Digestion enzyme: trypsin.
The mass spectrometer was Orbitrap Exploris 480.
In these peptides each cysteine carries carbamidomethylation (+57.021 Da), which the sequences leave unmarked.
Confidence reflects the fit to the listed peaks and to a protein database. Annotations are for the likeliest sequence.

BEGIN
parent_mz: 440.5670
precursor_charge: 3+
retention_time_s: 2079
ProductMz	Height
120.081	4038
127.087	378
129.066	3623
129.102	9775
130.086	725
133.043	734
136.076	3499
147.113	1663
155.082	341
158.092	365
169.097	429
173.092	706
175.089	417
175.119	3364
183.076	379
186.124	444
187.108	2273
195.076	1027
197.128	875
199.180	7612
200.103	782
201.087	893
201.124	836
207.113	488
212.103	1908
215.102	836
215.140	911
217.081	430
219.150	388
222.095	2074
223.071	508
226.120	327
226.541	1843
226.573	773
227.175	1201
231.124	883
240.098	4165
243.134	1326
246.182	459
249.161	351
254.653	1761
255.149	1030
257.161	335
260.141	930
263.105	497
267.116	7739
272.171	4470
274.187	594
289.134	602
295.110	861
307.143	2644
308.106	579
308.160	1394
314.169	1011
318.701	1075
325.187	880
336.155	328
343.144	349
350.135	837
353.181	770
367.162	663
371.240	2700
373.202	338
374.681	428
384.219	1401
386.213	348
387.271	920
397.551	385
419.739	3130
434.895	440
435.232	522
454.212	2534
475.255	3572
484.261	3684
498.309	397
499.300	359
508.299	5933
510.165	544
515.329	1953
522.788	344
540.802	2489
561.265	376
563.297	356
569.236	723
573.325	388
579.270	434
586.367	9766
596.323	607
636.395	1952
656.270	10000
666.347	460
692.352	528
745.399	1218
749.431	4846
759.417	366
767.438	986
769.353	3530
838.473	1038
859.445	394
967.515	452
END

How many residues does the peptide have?
Its length is 11 residues.

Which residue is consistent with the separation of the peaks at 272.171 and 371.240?
Observed 99.069, residue mass 99.068, matched to valine (V).

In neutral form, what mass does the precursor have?
1318.679 Da, i.e. (m/z − 1.00728) × 3.

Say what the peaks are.
* 175.119 = y1
* 272.171 = y2
* 371.240 = y3
* 186.124 = y3^2
* 508.299 = y4
* 254.653 = y4^2
* 636.395 = y5
* 318.701 = y5^2
* 767.438 = y6
* 384.219 = y6^2
* 838.473 = y7
* 419.739 = y7^2
* 967.515 = y8
* 484.261 = y8^2
* 540.802 = y9^2
* 240.098 = b2
* 353.181 = b3
* 158.092 = y1-17
* 475.255 = y8-18^2
* 596.323 = y10-17^2
* 223.071 = b2-17
* 336.155 = b3-17
* 212.103 = a2
* 325.187 = a3
* 434.895 = p-17^3
* 314.169 = int. IEA
* 435.232 = p-17^3 iso1

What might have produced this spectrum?
#1 (pyro)-QQIEAMKHVPR (prob. 99%)